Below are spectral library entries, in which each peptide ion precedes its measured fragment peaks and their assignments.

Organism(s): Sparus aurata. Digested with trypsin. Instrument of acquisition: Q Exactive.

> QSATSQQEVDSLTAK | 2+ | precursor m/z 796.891
BEGIN PEAKS
110.071,498
110.503,240
115.086,277
120.080,522
126.054,557
129.065,202
129.101,537 (y1-H2O)
130.085,143 (y1-NH3)
136.075,762
138.054,771
141.101,150
143.081,168
144.330,231
145.048,142
145.060,145
145.096,146
147.112,419 (y1)
168.064,273
171.075,162
175.118,447
196.455,229
198.086,193 (b2-H2O)
201.122,148 (y2-NH3)
203.101,224
204.085,445
216.096,291 (b2)
218.148,250 (y2)
231.096,239
240.096,165
244.091,252
258.107,178
266.123,152
282.895,207
287.133,175 (b3)
371.153,158 (b4-NH3)
375.163,169
407.154,163
442.020,319
449.221,149
519.310,293 (y5)
574.246,200
634.336,214 (y6)
687.337,999
710.328,145
733.355,201
755.830,141
764.368,175
764.871,184
779.371,240
785.805,212
787.883,311 (precursor-H2O++)
862.447,314 (y8)
869.459,268
954.499,328
963.500,431
972.506,152
990.506,373 (y9)
999.021,454
1049.543,252
1101.534,183 (y10-NH3)
1118.558,147 (y10)
1132.534,141
1205.591,315 (y11)
1432.649,162
END PEAKS
Certainty: near certain

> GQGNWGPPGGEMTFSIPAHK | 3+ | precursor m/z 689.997
BEGIN PEAKS
147.112,256 (y1)
155.080,170 (internal GP)
159.091,260 (imm. W)
159.111,80
169.060,166 (b2-NH3)
173.127,272 (internal SI-CO)
175.118,116
186.086,285 (b2)
187.143,331
197.127,83
200.138,118
201.122,162 (internal SI)
212.101,99 (internal PGG)
215.138,325
221.127,109
228.133,92
243.132,126
244.091,83 (internal GGE)
244.164,101
251.101,210
258.143,122
260.195,81
266.159,112 (y2-H2O)
274.121,99
279.096,156
284.170,292 (y2)
298.174,119 (internal SIP)
306.153,138 (internal PAH)
316.185,143
340.123,77 (b4-NH3)
411.257,82
434.248,92 (y4-H2O)
438.197,168 (internal PPGGE)
452.258,999 (y4)
526.201,130 (b5-NH3)
543.229,82 (b5)
565.342,117 (y5)
583.223,113 (b6-NH3)
652.373,352 (y6)
677.381,137
686.337,77 (y13++)
725.857,84 (y14-H2O++)
730.381,161
731.381,193
734.861,506 (y14++)
763.372,137 (y15++)
766.340,80
772.452,93
799.441,271 (y7)
838.390,177
848.419,87
881.381,93
900.489,242 (y8)
951.476,176
984.405,104
1000.559,100
1017.468,90
1020.412,80 (b11-NH3)
1031.532,122 (y9)
1064.557,77
1107.550,109
1165.607,92
1274.610,110 (y12)
1371.664,233 (y13)
END PEAKS
Certainty: near certain

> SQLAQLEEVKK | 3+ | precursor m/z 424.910
BEGIN PEAKS
89.071,63
101.071,205 (imm. Q)
102.055,161 (imm. E)
105.066,578
115.086,80
120.080,56
129.102,404 (y1-H2O)
130.086,86 (y1-NH3)
136.075,783
143.081,56
147.112,195 (y1)
157.133,212
159.112,446
164.033,50
175.118,476
181.060,161
183.075,59
185.127,146
187.107,289
197.127,97
199.070,80 (b2-NH3)
199.179,44
200.102,146
216.097,435 (b2)
223.106,87
228.169,58
243.132,48
249.158,213
251.101,90
259.091,47
275.206,167 (y2)
313.185,99 (internal QLA)
329.180,87 (b3)
332.158,220
350.169,63
370.170,241
372.174,54 (internal LEE)
374.274,106 (y3)
381.211,48
387.196,999
400.216,69 (b4)
428.248,94 (y7-H2O++)
428.740,152 (y7-NH3++)
455.253,84
472.771,82 (y8++)
485.306,49 (y4-H2O)
500.280,367
503.316,133 (y4)
529.313,60 (y9++)
609.321,68
614.347,68 (y5-H2O)
624.332,55 (b6-NH3)
632.357,200 (y5)
663.342,830
666.297,75
708.389,80
732.364,65
737.323,46
745.441,212 (y6)
750.373,917
760.358,47
856.473,84 (y7-NH3)
873.498,69 (y7)
944.534,71 (y8)
END PEAKS
Certainty: near certain